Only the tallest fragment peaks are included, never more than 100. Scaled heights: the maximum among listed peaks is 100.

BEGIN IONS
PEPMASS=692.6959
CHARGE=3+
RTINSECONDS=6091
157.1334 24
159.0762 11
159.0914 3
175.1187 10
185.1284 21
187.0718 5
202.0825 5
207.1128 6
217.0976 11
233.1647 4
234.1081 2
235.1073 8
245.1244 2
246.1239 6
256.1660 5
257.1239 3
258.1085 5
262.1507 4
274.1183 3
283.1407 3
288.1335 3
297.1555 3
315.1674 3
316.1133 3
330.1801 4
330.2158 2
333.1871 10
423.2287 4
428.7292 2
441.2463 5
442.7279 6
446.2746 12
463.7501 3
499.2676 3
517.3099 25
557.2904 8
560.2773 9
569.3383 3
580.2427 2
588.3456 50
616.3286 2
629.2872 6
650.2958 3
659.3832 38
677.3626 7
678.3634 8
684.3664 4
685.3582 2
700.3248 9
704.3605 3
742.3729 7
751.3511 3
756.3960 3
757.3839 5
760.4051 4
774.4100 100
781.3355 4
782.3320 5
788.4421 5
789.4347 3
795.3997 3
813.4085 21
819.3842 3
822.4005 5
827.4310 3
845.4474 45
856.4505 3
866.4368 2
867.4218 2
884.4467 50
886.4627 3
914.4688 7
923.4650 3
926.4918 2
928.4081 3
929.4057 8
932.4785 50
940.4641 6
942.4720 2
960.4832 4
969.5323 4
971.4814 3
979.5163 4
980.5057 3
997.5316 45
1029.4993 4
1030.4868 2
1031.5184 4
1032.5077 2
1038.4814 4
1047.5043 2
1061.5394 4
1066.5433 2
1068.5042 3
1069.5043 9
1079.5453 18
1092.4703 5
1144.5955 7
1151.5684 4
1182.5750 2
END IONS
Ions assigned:
175.1187	y(1)
262.1507	y(2)
333.1871	y(3)
446.2746	y(4)
517.3099	y(5)
588.3456	y(6)
659.3832	y(7)
774.4100	y(8)
845.4474	y(9)
423.2287	y(9)++
932.4785	y(10)
1079.5453	y(11)
185.1284	b(2)
256.1660	b(3)
441.2463	b(5)
569.3383	b(6)
684.3664	b(7)
813.4085	b(8)
884.4467	b(9)
442.7279	b(9)++
997.5316	b(10)
499.2676	b(10)++
1144.5955	b(11)
245.1244	y(2)-NH3
756.3960	y(8)-H2O
757.3839	y(8)-NH3
827.4310	y(9)-H2O
914.4688	y(10)-H2O
1061.5394	y(11)-H2O
795.3997	b(8)-H2O
866.4368	b(9)-H2O
867.4218	b(9)-NH3
979.5163	b(10)-H2O
980.5057	b(10)-NH3
942.4720	b(20)-H2O++
157.1334	a(2)
856.4505	a(9)
969.5323	a(10)
159.0762	int. SA
187.0718	int. AN(+0.98)
207.1128	int. FS-CO
217.0976	int. FS-H2O
235.1073	int. FS
257.1239	int. AGQ
258.1085	int. AN(+0.98)A
316.1133	int. DEA
Rank 1: ALAGQKDEALFSAN(+0.98)AAALASR - 99%
Elemental formula: C89H146N26O31; Share of listed intensity explained: 75%; Cleavages seen: 18 of 20; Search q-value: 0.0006; Precursor neutral mass: 2075.066 Da; Residues the ladder does not order: A1-L2, G4-Q5

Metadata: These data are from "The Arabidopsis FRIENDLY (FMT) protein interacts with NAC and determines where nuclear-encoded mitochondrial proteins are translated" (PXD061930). The sample originates from Arabidopsis thaliana. Protease for the digest: trypsin. The peptides were measured on Q Exactive Plus.